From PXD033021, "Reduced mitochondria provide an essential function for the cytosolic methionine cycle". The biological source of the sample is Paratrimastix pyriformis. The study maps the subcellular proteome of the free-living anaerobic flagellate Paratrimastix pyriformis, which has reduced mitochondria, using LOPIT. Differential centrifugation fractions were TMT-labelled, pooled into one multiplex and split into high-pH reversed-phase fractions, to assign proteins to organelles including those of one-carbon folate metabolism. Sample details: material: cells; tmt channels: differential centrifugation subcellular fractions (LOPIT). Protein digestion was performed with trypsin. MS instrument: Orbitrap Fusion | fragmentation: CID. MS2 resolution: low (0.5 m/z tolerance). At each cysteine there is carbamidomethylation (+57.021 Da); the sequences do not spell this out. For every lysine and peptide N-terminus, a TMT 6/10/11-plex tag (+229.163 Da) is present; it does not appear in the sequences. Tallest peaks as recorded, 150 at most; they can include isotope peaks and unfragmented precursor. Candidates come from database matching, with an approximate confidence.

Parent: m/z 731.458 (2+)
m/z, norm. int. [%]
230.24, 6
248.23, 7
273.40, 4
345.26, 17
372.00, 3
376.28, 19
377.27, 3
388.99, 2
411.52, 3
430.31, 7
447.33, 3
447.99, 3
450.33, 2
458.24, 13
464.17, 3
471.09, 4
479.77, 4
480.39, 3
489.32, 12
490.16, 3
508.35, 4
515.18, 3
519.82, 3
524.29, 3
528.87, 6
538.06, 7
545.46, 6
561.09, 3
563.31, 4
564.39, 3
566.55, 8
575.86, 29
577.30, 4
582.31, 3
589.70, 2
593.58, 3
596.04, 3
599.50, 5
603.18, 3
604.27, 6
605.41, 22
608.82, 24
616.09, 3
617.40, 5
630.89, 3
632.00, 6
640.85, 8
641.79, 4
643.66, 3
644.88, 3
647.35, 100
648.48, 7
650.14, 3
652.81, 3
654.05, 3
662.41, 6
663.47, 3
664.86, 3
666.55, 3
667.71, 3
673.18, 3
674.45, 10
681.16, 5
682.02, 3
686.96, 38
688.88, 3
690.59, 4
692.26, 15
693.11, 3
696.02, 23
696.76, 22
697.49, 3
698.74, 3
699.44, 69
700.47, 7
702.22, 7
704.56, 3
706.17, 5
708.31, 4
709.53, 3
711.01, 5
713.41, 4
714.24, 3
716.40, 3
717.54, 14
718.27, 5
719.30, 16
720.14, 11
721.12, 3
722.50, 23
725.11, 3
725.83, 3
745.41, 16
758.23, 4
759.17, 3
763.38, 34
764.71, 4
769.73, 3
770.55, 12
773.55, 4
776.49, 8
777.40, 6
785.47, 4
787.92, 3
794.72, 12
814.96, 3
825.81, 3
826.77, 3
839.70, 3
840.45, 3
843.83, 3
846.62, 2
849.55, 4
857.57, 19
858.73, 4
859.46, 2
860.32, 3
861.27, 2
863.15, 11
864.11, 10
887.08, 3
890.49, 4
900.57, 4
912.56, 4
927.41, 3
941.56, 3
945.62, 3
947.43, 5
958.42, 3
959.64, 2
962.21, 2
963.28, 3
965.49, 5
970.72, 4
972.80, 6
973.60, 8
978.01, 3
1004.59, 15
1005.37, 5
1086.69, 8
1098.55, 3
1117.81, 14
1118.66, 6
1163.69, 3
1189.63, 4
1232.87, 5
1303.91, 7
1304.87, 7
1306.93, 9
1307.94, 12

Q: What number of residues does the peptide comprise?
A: A total of 9 residues.

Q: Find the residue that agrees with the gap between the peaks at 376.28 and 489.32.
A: Gap of 113.04 observed, consistent with residue mass 113.08 for leucine or isoleucine (L/I).

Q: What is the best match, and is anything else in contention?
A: DLFSAPILK
ID confidence: high, 99%

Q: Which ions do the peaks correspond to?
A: 345.26 = b1 | 376.28 = y1 | 377.27 = y1 isotope | 430.31 = a2 | 458.24 = b2 | 489.32 = y2 | 490.16 = y2 isotope | 577.30 = a3 | 605.41 = b3 | 674.45 = b4-H2O | 692.26 = b4 | 693.11 = b4 isotope | 699.44 = y4 | 700.47 = y4 isotope | 722.50 = p-H2O^2 | 745.41 = b5-H2O | 763.38 = b5 | 770.55 = y5 | 857.57 = y6 | 858.73 = y6 isotope | 973.60 = b7 | 1004.59 = y7 | 1086.69 = b8 | 1117.81 = y8 | 1118.66 = y8 isotope

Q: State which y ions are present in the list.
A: y1, y2, y4, y5, y6, y7 and y8.